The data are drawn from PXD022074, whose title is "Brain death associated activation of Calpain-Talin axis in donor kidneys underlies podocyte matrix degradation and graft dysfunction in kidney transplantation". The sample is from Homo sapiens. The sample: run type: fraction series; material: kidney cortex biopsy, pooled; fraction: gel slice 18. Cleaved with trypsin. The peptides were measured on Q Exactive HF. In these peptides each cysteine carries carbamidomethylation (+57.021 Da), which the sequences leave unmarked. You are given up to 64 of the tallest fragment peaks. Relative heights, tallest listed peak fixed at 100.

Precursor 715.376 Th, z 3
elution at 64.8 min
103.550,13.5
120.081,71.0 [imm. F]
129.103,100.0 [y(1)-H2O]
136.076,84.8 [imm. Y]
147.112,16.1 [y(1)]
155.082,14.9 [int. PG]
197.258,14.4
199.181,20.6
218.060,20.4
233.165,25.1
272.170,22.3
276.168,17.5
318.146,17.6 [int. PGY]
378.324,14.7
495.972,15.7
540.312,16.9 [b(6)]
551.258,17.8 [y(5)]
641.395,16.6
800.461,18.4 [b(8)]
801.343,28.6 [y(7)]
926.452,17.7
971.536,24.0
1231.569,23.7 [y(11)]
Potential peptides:
1. GKSPGIIFIPGYLSYMN(deam)GTK 80%
2. something else 20%
Observed mass: 2143.106 Da